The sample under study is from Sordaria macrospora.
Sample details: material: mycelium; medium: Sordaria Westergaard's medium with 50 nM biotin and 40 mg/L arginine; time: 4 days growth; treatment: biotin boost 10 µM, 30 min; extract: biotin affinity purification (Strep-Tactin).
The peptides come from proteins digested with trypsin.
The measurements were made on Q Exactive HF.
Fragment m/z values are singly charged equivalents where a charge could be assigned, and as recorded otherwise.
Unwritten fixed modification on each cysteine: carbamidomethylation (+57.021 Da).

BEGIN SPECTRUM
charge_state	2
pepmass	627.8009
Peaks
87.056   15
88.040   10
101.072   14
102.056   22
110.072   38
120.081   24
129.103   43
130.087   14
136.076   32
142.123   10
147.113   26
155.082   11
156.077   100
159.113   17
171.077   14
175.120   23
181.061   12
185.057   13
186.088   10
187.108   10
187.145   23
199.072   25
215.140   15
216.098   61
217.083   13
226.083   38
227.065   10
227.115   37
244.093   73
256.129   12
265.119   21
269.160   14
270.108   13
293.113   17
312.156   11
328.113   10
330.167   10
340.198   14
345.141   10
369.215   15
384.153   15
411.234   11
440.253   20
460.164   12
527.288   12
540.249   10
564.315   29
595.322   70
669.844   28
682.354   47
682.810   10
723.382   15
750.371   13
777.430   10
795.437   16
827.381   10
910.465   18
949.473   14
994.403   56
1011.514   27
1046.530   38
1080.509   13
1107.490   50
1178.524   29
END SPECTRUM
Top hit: NETDLSPSALAH
ID confidence: very strong
Theoretical neutral mass: 1253.5888 Da
Precursor error: -1.2 ppm
Backbone bonds with an ion: 9 of 11
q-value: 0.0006
Species: Sordaria macrospora
Neutral mass: 1253.587 Da
Order taken from the database: N1-E2, P7-S8
Fragment ions:
87.056: a1
88.040: immonium D
102.056: immonium E
110.072: immonium H
156.077: y1
199.072: int(TD-H2O)
216.098: a2
217.083: int(TD)
226.083: b2-H2O
227.065: b2-NH3
227.115: y2
244.093: b2
256.129: int(PSA)
312.156: int(TDL-H2O)
328.113: b3-NH3
330.167: int(TDL)
340.198: y3
345.141: b3
369.215: int(PSAL)
411.234: y4
440.253: int(PSALA)
460.164: b4
595.322: y6
682.354: y7
777.430: y8-H2O
795.437: y8
910.465: y9
1011.514: y10